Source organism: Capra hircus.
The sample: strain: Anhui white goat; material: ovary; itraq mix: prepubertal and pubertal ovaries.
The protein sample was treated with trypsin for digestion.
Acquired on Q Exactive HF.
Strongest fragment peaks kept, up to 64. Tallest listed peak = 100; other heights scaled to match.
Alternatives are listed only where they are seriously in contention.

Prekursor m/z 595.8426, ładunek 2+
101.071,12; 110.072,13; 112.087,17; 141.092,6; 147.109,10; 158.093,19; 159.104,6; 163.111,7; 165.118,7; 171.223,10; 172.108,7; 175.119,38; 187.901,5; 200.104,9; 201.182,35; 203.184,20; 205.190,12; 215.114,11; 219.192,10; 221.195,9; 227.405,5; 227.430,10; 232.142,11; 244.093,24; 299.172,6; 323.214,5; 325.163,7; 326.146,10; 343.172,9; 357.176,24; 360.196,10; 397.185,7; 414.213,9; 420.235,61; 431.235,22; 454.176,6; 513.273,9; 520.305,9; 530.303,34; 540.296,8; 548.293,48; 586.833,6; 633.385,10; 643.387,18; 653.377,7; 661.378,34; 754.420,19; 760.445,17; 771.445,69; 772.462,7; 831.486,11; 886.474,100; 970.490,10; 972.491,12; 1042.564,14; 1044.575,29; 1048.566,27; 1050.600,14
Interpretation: (+304.21)-DQIVAQGR, very high, 99%
Chemical formula: C43[13C]7H87N16[15N]O16
Observed mass: 1189.671 Da
Order taken from the database: none
Identified fragments:
- 771.45: y7
- 420.24: b1
- 548.29: b2
- 175.12: y1
- 661.38: b3
- 530.30: y5
- 431.24: y4
- 754.42: y7-NH3
- 158.09: y1-NH3
- 643.39: y6
- 760.45: b4
- 112.09: immonium R-NH3
- 101.07: immonium Q
- 831.49: b5
- 232.14: y2
- 215.11: y2-NH3
- 633.39: a3
- 360.20: y3
- 343.17: y3-NH3
- 200.10: internal AQ
- 414.21: y4-NH3
- 513.27: y5-NH3
- 520.31: a2
- 172.11: internal AQ-CO
- 586.83: precursor-H2O²⁺
- 299.17: internal VAQ